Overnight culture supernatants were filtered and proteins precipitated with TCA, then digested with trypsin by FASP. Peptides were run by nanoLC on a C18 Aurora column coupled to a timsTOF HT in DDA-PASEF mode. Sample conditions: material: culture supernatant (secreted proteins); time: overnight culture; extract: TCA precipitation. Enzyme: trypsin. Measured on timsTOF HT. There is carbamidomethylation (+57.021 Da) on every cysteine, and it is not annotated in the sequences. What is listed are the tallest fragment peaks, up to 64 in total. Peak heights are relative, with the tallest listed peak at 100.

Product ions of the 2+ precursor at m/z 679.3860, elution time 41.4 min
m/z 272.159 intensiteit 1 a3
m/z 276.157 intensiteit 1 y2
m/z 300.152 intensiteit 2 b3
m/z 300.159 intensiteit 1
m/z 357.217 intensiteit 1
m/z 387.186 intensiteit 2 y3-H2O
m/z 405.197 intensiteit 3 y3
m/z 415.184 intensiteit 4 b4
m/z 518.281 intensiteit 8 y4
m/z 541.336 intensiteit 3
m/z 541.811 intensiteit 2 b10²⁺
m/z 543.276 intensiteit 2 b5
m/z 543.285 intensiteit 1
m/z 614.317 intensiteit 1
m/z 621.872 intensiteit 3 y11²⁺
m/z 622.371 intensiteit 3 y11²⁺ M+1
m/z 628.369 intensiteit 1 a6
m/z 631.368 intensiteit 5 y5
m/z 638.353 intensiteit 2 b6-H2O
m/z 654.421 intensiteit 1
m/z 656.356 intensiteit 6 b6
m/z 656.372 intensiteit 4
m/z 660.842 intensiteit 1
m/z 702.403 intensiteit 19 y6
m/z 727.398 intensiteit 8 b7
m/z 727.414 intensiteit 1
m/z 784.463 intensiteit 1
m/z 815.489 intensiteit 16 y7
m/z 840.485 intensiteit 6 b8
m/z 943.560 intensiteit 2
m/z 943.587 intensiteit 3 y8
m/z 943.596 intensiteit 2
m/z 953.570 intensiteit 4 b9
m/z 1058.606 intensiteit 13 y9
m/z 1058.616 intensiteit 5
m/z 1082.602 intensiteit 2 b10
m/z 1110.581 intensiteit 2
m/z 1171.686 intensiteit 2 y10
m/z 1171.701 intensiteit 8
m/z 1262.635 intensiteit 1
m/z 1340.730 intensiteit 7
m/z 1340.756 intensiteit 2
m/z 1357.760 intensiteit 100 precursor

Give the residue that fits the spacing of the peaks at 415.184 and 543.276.
A difference of 128.092 is observed; it matches lysine (K), residue mass 128.095.

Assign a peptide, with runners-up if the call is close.
DALDKIAILEEK
Confidence: 99%